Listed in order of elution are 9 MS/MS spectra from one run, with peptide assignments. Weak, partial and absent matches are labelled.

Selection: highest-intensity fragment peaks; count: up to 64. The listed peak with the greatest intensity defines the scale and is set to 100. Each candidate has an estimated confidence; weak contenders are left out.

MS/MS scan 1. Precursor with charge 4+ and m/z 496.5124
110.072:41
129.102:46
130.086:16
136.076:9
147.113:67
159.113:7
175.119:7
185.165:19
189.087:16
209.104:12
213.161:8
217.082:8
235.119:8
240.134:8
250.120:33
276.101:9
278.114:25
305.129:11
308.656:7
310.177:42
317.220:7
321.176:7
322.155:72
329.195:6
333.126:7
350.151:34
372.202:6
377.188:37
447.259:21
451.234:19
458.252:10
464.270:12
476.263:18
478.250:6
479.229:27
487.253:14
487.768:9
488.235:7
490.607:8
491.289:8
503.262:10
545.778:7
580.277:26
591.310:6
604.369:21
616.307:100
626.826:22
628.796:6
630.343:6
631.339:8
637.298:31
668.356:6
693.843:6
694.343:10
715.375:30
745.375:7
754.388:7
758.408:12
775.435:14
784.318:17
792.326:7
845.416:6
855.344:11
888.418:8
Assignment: HPAAVPGTPQHGHYVISSK
ID confidence: 90%
Peak assignments: 110.072 H immonium, 129.102 y1-18, 130.086 y1-17, 136.076 Y immonium, 147.113 y1, 235.119 b2, 240.134 internal-PAA, 321.176 y3, 377.188 b4, 458.252 b5-18, 476.263 b5, 503.262 y14^3, 626.826 y11^2, 630.343 b7, 745.375 y14-18^2, 754.388 y14^2

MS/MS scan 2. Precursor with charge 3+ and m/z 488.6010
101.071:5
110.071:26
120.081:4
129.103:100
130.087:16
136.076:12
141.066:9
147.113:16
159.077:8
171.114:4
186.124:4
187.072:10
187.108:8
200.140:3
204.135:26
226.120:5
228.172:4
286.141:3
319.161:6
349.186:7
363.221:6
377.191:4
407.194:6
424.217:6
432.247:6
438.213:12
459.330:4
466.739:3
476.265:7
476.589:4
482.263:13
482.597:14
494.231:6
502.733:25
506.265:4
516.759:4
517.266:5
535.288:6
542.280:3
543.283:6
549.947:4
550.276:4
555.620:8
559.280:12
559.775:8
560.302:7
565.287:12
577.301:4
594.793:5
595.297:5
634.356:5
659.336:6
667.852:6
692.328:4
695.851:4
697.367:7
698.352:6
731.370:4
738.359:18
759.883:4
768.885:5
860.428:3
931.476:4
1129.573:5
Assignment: RVGYFDHELAKK picked at isotope +1
ID confidence: 99%
Peak assignments: 110.071 H immonium, 120.081 b2-17^2, 129.103 y1-18, 130.087 y1-17, 136.076 Y immonium, 147.113 y1, 363.221 y6^2, 438.213 b7^2, 459.330 y4, 476.265 b4, 482.263 parent-18^3, 482.597 parent-17^3, 502.733 b8^2, 550.276 b9-18^2, 559.280 b9^2, 594.793 b10^2, 595.297 y10-18^2, 738.359 b6

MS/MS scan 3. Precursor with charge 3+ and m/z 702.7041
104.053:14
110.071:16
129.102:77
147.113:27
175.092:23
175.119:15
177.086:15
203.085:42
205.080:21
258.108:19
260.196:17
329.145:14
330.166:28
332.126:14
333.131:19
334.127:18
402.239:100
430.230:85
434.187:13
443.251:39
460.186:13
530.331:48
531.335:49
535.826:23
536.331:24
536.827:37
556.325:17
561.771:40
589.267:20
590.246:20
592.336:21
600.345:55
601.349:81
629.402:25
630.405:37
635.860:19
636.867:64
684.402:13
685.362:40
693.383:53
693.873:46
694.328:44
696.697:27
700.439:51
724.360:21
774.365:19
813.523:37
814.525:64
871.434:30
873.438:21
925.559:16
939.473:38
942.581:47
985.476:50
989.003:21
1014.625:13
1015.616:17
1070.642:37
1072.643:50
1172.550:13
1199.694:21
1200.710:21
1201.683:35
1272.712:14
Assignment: KVATSFTVVTGHEAGDKTEK picked at isotope +1
ID confidence: 60%
Peak assignments: 110.071 H immonium, 129.102 y1-18, 147.113 y1, 330.166 y6-18^2, 696.697 parent-17^3, 939.473 y18^2, 989.003 y19^2, 1172.550 y11

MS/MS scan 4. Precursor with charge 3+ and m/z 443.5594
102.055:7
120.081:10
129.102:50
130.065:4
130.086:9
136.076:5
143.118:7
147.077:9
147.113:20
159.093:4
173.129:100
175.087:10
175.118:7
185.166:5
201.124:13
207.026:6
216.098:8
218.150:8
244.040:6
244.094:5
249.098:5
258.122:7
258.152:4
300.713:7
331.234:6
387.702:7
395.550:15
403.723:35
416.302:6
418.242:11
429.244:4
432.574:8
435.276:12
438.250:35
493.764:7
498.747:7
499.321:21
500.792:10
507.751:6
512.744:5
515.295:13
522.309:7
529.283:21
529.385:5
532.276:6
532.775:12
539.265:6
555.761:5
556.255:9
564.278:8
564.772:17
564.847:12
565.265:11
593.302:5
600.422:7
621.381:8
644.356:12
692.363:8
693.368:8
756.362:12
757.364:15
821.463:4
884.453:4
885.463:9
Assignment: SLNEKYM(ox)DLAK picked at isotope +1
ID confidence: 99%
Peak assignments: 102.055 E immonium, 129.102 y1-18, 130.086 y1-17, 136.076 Y immonium, 147.113 y1, 173.129 a2, 201.124 b2, 218.150 y2, 331.234 y3, 532.276 y9-64^2, 532.775 y9-64^2 13C, 555.761 b9^2, 564.278 y9^2, 593.302 y5, 692.363 y6-64, 693.368 y6-64 13C, 756.362 y6, 757.364 y6 13C, 884.453 y7, 885.463 y7 13C

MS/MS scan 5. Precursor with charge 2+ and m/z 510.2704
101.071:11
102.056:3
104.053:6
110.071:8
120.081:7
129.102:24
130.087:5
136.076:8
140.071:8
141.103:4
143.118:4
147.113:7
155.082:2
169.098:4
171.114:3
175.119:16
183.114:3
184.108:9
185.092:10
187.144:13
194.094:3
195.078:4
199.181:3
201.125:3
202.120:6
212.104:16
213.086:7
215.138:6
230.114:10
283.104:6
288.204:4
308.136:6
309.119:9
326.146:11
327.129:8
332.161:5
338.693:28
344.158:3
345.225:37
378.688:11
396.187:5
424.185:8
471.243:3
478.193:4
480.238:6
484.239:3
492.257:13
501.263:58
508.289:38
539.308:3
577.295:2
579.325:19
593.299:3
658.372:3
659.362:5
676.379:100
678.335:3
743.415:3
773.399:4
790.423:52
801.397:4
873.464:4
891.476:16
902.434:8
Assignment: unknown

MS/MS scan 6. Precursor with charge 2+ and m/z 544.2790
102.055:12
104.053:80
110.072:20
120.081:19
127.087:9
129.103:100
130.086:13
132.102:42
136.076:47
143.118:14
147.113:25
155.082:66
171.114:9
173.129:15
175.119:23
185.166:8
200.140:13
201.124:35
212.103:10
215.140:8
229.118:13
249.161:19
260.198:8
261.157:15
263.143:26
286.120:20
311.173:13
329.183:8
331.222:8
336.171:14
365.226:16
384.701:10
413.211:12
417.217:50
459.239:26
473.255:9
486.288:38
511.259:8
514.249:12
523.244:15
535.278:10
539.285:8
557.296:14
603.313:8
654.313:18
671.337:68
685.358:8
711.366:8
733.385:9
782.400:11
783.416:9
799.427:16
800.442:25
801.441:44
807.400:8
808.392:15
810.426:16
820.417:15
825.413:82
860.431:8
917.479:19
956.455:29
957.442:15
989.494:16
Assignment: AKEEVNPGML
ID confidence: 99%
Peak assignments: 102.055 E immonium, 104.053 M immonium, 132.102 y1, 200.140 b2, 263.143 y2, 311.173 b3-18, 329.183 b3, 336.171 b6^2, 384.701 b7^2, 413.211 b8^2, 417.217 y4, 535.278 parent-18^2, 539.285 b5-18, 557.296 b5, 654.313 b6-17, 671.337 b6, 807.400 b8-18, 808.392 b8-17, 825.413 b8, 956.455 b9

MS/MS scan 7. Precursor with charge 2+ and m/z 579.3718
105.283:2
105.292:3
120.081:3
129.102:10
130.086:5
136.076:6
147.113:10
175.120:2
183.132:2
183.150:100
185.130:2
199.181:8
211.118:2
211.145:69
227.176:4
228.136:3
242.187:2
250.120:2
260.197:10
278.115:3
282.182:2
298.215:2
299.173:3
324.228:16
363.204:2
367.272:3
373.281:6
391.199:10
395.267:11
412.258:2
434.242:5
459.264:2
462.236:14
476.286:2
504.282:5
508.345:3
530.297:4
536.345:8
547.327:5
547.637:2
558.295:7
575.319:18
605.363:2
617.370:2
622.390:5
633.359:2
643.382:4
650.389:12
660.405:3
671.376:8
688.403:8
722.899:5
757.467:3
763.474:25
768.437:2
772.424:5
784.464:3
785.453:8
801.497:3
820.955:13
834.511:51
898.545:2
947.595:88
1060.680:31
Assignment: PLLALNYILK
ID confidence: 99%
Peak assignments: 129.102 y1-18, 130.086 y1-17, 136.076 Y immonium, 147.113 y1, 183.150 a2, 185.130 internal-LA, 199.181 internal-LL-28, 211.145 b2, 227.176 internal-LL, 228.136 internal-LN, 242.187 y2-18, 250.120 internal-NY-28, 260.197 y2, 278.115 internal-NY, 298.215 internal-LLA, 299.173 internal-ALN, 324.228 b3, 367.272 a4, 373.281 y3, 391.199 internal-LNY, 395.267 b4, 412.258 internal-LALN, 462.236 internal-ALNY, 504.282 internal-LNYI, 508.345 b5, 536.345 y4, 605.363 b6-17, 622.390 b6, 633.359 y5-17, 650.389 y5, 757.467 a7, 763.474 y6, 768.437 b7-17, 785.453 b7, 834.511 y7, 898.545 b8, 947.595 y8, 1060.680 y9

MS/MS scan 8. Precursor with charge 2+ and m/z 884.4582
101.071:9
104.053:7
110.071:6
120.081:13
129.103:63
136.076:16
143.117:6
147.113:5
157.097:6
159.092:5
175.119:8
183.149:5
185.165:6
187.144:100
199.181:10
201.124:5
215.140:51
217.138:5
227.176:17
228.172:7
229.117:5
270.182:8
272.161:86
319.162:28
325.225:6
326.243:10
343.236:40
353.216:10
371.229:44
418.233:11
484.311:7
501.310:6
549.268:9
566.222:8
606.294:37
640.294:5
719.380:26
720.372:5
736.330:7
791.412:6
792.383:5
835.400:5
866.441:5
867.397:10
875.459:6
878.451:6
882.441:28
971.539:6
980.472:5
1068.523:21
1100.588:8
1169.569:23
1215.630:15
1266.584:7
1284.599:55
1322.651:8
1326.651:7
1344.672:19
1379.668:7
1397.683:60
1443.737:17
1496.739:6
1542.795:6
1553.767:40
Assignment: TLGVIDTWYLGMVKDG
ID confidence: 99%
Peak assignments: 104.053 M immonium, 129.103 internal-GV-28, 136.076 Y immonium, 157.097 internal-GV, 159.092 W immonium, 187.144 a2, 201.124 internal-ID-28, 215.140 b2, 228.172 internal-VK, 229.117 internal-ID, 270.182 internal-LGV, 272.161 b3, 319.162 y3, 343.236 a4, 353.216 b4-18, 371.229 b4, 418.233 y4, 484.311 b5, 549.268 y5, 606.294 y6, 719.380 y7, 875.459 parent-18^2, 882.441 y8, 1068.523 y9, 1169.569 y10, 1266.584 y11-18, 1284.599 y11, 1379.668 y12-18, 1397.683 y12, 1496.739 y13, 1553.767 y14

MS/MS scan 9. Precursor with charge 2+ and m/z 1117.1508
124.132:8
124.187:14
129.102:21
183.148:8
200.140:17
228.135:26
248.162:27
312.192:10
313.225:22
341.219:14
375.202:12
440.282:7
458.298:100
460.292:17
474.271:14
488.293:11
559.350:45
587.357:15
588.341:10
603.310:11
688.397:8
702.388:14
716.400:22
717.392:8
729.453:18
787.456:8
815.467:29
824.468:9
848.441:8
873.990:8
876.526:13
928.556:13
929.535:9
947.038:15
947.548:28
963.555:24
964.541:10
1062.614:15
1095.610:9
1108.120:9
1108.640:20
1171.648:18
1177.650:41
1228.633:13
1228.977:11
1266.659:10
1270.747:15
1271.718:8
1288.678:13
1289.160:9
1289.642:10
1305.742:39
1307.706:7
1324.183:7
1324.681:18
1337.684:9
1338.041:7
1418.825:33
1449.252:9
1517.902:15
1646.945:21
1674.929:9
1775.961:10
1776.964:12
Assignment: LGGIFVEVLKDVSFGITPITK
ID confidence: 99%
Peak assignments: 129.102 y1-18, 200.140 a3, 228.135 b3, 248.162 y2, 312.192 internal-ITP, 313.225 a4, 341.219 b4, 375.202 internal-GGIF, 440.282 y4-18, 458.298 y4, 460.292 a5, 488.293 b5, 559.350 y5, 587.357 b6, 716.400 b7, 729.453 y7, 815.467 b8, 876.526 y8, 928.556 b9, 947.038 y17^2, 947.548 y17^2 13C, 963.555 y9, 1062.614 y10, 1108.640 parent-17^2, 1177.650 y11, 1270.747 b12, 1305.742 y12, 1418.825 y13, 1517.902 y14, 1646.945 y15, 1674.929 b16

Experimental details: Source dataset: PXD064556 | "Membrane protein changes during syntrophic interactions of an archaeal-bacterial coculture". Species listed for the study: Nitratidesulfovibrio vulgaris str. Hildenborough and Methanococcus maripaludis S2. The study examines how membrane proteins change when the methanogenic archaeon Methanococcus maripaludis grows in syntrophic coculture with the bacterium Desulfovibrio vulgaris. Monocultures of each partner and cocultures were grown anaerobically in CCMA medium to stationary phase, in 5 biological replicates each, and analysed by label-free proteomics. Experimental condition: treatment: monoculture; material: whole cells; medium: CCMA medium, anaerobic, 37 °C; time: stationary phase. Digestion of the proteins employed trypsin. The measurements used Orbitrap Exploris 480 as the mass spectrometer and HCD for fragmentation.